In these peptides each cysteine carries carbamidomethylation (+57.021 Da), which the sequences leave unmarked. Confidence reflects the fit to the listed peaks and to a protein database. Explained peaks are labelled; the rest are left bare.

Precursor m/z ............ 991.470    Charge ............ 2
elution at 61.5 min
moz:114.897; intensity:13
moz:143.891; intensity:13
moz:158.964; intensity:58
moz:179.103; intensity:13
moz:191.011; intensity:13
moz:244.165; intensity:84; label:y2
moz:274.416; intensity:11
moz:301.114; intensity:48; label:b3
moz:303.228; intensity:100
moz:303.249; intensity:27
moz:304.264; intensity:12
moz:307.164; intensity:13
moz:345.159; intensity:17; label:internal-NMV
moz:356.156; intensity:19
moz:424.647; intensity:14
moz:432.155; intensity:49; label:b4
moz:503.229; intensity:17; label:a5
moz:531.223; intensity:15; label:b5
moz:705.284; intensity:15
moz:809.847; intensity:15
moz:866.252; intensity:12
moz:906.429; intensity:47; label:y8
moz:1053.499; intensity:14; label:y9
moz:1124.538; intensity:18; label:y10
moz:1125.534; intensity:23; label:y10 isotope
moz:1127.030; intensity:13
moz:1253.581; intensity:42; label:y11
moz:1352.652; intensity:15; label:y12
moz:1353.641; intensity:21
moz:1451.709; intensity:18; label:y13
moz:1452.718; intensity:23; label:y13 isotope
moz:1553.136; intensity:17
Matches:
1. ADNMVVVEAFGDQFSQPK (0.99)
Modifications: none; Formula: C87H132N22O29S; Monoisotopic mass: 1980.9251 Da; Intensity explained: 52%; From protein: Large ribosomal subunit protein uL4 (rplD, P73319); Protein's organism: Synechocystis sp.; Neutral mass: 1980.925 Da; Stretches of unproven order: A1-N3, G11-Q16, P17-K18

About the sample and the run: Material from Synechocystis sp. PCC 6803 was analysed. Experimental condition: strain: FLAG-ChlG/ΔchlG/ΔhliC; genotype: FLAG-tagged ChlG, chlG deletion, hliC knockout; material: thylakoid membranes; treatment: high light (300 µmol photons m-2 s-1); time: 2 h high light; medium: BG11; extract: anti-FLAG pulldown of FLAG-ChlG complexes. Proteins were proteolysed with trypsin. Instrument for these spectra: Q Exactive HF.